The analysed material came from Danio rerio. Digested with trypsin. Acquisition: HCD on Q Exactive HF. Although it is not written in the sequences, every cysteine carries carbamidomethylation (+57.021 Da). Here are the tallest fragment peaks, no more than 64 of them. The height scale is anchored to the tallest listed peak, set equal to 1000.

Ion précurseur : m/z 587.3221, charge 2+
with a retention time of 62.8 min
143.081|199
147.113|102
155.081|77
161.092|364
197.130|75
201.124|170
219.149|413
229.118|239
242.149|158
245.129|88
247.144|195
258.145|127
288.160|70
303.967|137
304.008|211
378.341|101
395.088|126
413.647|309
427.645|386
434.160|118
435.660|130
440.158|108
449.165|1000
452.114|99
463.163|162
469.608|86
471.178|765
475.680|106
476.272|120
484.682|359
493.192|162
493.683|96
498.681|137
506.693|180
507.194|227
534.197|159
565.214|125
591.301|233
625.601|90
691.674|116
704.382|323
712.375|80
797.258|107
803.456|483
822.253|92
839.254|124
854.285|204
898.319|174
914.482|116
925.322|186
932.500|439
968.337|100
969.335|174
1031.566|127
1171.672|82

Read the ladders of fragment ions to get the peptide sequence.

The precursor, m/z 587.3221 with charge state 2+, has neutral mass 1172.630 Da.

y ions in order from the C-terminus, measured from water plus a proton (19.018):
y1 147.113: +128.095 = K
y(n) 476.272: +329.159 = a gap, left open
y(n) 591.301: +115.029 = D
y(n) 704.382: +113.081 = L/I
y(n) 803.456: +99.074 = V
y(n) 932.500: +129.044 = E
y(n) 1031.566: +99.066 = V
Subtracting the last y ion from MH+: 142.07 = a mass that would fit A + A

The b series goes from the N-terminus, and its starting value is a proton (1.007):
b2 143.081: +142.074 = a mass that would fit A + A
b3 242.149: +99.068 = V

These steps get as far as [142.074 Da]VEVLD[329.159 Da]K, leaving the gaps open. L = Leu or Ile.

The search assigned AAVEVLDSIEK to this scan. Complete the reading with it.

142.074 = AA (calculated 142.074)
329.159 = SIE (calculated 329.159)
The whole peptide comes to 1172.629 Da, against 1172.630 measured.

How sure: 0.99
Fragment annotation: [(147.113, "y1+"), (476.272, "y4+"), (591.301, "y5+"), (704.382, "y6+"), (803.456, "y7+"), (932.500, "y8+"), (1031.566, "y9+"), (143.081, "b2+"), (242.149, "b3+"), (258.145, "y2-H2O+"), (914.482, "y8-H2O+")]